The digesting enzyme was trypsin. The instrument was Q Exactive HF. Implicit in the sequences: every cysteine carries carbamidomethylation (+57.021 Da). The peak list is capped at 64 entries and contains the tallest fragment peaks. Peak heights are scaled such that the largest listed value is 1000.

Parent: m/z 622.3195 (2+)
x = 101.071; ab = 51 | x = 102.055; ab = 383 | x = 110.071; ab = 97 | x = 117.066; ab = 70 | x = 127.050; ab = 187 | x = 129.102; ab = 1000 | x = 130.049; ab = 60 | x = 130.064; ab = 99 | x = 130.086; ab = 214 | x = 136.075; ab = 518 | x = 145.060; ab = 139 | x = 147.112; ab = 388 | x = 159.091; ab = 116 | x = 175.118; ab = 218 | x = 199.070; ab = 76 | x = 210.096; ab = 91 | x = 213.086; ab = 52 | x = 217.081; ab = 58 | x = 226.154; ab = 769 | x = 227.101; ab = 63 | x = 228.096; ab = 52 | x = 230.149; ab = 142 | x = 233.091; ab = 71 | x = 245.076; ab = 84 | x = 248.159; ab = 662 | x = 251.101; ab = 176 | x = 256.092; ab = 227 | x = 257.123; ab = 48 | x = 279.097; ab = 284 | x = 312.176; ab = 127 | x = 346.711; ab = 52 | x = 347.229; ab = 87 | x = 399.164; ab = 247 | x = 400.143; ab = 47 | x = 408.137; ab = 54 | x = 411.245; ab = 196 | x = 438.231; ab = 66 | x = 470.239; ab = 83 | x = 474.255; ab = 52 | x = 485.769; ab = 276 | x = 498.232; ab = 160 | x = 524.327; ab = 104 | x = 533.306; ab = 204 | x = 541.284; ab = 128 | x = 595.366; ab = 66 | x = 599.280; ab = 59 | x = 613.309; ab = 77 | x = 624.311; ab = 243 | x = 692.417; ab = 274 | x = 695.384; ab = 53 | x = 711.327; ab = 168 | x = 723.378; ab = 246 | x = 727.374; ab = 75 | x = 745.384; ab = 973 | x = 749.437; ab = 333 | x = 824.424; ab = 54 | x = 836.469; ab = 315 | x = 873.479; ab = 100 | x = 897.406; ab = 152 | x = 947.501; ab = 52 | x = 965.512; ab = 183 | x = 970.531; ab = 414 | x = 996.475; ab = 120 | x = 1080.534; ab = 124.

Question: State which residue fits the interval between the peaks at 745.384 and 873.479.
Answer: The separation is 128.095, consistent with lysine (K) at residue mass 128.095.

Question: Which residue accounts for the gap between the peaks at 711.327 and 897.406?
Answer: A gap of 186.079 fits tryptophan (W), residue mass 186.079.

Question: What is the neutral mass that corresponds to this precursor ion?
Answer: With 1.00728 as the proton mass, (m/z − 1.00728) × 2 = 1242.624 Da.

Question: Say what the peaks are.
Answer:
147.11	y1
248.16	y2
347.23	y3
533.31	y4
745.38	y6
873.48	y7
970.53	y8
485.77	y8^2+
145.06	b2
711.33	b7
897.41	b8
996.48	b9
129.10	y1-H2O
130.09	y1-NH3
230.15	y2-H2O
727.37	y6-H2O
541.28	y9-H2O^2+
127.05	b2-H2O
256.09	b3-H2O
117.07	a2
613.31	p-H2O^2+
399.16	internal PDW
438.23	internal PKPD
498.23	internal PDWV
599.28	internal PDWVT
624.31	internal PKPDW
723.38	internal PKPDWV
102.06	immonium E
159.09	immonium W

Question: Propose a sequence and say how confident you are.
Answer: GSEPKPDWVTK
Match confidence: firm, 99%

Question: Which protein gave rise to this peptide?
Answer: RNA-binding protein 25-like isoform X1 (LOC116309075, A0A6P8J6Q8, Actinia tenebrosa), residues 343 to 353.

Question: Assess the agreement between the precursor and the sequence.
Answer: Theoretical m/z 622.3195; mass error 0.0 ppm.